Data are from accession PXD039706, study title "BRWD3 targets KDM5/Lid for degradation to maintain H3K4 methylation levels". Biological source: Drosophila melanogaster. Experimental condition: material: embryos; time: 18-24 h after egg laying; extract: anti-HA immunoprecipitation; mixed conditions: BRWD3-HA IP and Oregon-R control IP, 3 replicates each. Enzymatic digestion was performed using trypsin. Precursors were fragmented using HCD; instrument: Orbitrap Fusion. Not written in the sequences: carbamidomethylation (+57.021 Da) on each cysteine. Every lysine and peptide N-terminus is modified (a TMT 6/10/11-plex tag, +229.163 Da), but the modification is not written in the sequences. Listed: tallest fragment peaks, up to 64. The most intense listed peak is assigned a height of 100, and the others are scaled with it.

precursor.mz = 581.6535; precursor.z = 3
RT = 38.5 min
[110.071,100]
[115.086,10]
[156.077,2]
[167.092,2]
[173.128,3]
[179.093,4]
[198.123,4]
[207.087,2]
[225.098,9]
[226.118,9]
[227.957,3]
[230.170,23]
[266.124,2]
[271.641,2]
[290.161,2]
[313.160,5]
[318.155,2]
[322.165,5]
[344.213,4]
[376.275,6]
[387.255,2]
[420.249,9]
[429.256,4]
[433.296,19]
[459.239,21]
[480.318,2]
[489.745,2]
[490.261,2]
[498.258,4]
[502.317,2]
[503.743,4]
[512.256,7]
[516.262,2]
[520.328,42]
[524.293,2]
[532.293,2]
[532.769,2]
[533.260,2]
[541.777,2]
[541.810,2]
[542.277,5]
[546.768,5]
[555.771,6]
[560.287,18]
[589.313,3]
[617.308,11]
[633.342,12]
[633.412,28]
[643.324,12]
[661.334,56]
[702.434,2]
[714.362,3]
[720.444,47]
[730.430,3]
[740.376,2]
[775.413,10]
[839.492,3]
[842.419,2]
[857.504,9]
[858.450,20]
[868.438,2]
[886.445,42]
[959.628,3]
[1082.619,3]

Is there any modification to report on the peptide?
Nope.

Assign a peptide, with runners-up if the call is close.
1. NDTTPQHSLSGK: 99%

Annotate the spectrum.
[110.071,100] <imm. H>
[115.086,10] <none>
[156.077,2] <none>
[167.092,2] <none>
[173.128,3] <none>
[179.093,4] <none>
[198.123,4] <int PQ-CO>
[207.087,2] <int HS-H2O>
[225.098,9] <int HS>
[226.118,9] <int PQ>
[227.957,3] <none>
[230.170,23] <whole tag>
[266.124,2] <int QH>
[271.641,2] <none>
[290.161,2] <none>
[313.160,5] <none>
[318.155,2] <none>
[322.165,5] <none>
[344.213,4] <b(1)>
[376.275,6] <y(1)>
[387.255,2] <none>
[420.249,9] <y(6)-H2O^2>
[429.256,4] <y(6)^2>
[433.296,19] <y(2)>
[459.239,21] <b(2)>
[480.318,2] <none>
[489.745,2] <none>
[490.261,2] <none>
[498.258,4] <none>
[502.317,2] <y(3)-H2O>
[503.743,4] <b(7)-NH3^2>
[512.256,7] <b(7)^2>
[516.262,2] <none>
[520.328,42] <y(3)>
[524.293,2] <none>
[532.293,2] <a(3)>
[532.769,2] <none>
[533.260,2] <none>
[541.777,2] <none>
[541.810,2] <y(8)^2>
[542.277,5] <b(3)-H2O>
[546.768,5] <b(8)-H2O^2>
[555.771,6] <b(8)^2>
[560.287,18] <b(3)>
[589.313,3] <none>
[617.308,11] <none>
[633.342,12] <a(4)>
[633.412,28] <y(4)>
[643.324,12] <b(4)-H2O>
[661.334,56] <b(4)>
[702.434,2] <y(5)-H2O>
[714.362,3] <none>
[720.444,47] <y(5)>
[730.430,3] <none>
[740.376,2] <b(5)-H2O>
[775.413,10] <none>
[839.492,3] <y(6)-H2O>
[842.419,2] <none>
[857.504,9] <y(6)>
[858.450,20] <a(6)>
[868.438,2] <b(6)-H2O>
[886.445,42] <b(6)>
[959.628,3] <none>
[1082.619,3] <y(8)>

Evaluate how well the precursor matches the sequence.
That is an error of +1.3 ppm, since the calculated m/z is 581.6528.

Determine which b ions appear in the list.
b1, b2, b3, b4, b6, b7 and b8.